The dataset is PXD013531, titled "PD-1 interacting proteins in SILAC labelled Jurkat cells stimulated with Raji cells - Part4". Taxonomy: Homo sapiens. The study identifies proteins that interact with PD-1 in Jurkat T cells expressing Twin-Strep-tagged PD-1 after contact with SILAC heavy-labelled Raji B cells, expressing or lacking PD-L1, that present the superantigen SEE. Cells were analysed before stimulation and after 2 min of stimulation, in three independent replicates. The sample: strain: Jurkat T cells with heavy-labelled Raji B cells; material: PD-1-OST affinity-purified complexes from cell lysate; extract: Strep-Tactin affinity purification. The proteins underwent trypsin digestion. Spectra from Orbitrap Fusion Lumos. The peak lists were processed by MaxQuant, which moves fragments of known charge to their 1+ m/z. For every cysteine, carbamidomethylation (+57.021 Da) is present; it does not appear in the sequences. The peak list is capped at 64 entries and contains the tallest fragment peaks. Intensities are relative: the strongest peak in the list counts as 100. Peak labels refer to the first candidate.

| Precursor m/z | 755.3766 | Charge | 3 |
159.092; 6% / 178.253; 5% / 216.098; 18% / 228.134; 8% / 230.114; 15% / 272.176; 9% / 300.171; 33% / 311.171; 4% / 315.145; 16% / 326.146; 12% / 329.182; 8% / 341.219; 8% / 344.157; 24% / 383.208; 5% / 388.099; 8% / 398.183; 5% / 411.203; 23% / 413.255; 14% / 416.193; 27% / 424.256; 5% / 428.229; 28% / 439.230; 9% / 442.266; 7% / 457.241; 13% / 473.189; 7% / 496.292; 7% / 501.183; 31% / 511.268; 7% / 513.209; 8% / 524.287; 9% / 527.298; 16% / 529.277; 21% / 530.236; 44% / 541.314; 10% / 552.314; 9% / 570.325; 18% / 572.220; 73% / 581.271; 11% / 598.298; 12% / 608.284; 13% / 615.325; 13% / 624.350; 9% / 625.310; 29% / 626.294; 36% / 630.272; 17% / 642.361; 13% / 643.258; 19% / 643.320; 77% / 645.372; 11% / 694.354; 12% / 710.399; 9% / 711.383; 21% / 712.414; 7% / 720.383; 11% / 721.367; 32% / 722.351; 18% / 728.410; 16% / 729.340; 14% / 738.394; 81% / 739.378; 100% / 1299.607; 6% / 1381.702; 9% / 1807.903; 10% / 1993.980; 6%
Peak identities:
630.272,y6
729.340,y7
1381.702,y13
1807.903,y17
1993.980,y18
159.092,imm. W
Sequences that fit:
  GVNWAAFHPTMPLIVSGADDR(+10), 45%
  none of these, 55%
Precursor neutral mass: 2263.108 Da